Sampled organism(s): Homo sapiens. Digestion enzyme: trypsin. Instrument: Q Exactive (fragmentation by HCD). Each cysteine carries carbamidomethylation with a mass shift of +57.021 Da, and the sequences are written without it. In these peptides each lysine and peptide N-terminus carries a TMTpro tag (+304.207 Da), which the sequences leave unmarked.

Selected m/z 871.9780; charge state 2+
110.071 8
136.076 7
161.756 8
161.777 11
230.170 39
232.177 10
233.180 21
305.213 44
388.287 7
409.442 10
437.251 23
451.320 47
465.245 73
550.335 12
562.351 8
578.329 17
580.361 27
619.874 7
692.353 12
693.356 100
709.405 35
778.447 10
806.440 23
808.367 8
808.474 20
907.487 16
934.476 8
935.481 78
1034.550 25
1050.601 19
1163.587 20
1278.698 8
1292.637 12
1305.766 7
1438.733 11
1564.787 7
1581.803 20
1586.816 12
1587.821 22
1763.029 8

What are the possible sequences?
CIDLEVEEK, 0.99

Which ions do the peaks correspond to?
tag ion at 305.213, a1 at 437.251, y1 at 451.320, b1 at 465.245, a2 at 550.335, y2-H2O at 562.351, b2 at 578.329, y2 at 580.361, b3 at 693.356, y3 at 709.405, a4 at 778.447, b4 at 806.440, y4 at 808.474, a5 at 907.487, b5 at 935.481, b6 at 1034.550, y6 at 1050.601, b7 at 1163.587, b8 at 1292.637

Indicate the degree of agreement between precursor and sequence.
Taking 871.9781 as the calculated m/z, the error equals -0.2 ppm.

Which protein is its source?
Hsp90 co-chaperone Cdc37 (CDC37, Q16543), residues 194 to 202.

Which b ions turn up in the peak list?
b1, b2, b3, b4, b5, b6, b7 and b8.

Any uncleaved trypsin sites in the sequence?
None present.